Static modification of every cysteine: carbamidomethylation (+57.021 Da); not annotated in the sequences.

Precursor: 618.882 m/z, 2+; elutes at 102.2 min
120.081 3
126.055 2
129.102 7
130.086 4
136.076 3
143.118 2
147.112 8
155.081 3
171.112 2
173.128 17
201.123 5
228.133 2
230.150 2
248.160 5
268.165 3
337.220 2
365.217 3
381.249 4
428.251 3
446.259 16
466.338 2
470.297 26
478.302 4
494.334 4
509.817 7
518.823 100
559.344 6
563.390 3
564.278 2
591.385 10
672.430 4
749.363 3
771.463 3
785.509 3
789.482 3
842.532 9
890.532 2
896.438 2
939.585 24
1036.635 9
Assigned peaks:
ion	m/z
y1-18	129.102
y1-17	130.086
int. GL-28	143.118
y1	147.112
int. PG	155.081
int. GL	171.112
a2	173.128
b2	201.123
y2-18	230.150
y2	248.160
int. PGL	268.165
int. LPPG	365.217
int. PGLL	381.249
y4-18	428.251
y4	446.259
y9^2	470.297
int. PPGLL	478.302
int. PGLLL	494.334
y10-18^2	509.817
y10^2	518.823
y5	559.344
int. PPGLLL	591.385
y6	672.430
y7	785.509
y8	842.532
y9	939.585
y10	1036.635
Candidate: SLPPGLLLPTTK
Confidence in the match: 99%
Modifications: none
Elemental formula: C58H101N13O16
Matched intensity: 90%
From protein: Platelet glycoprotein Ib alpha chain (Gp1ba, O35930)
Location: 154-165
Organism: Mus musculus
Stretches of unproven order: S1-L2, P9-T10

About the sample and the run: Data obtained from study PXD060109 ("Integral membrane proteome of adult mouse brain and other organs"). Sampled organism(s): Mus musculus. The protease used was trypsin.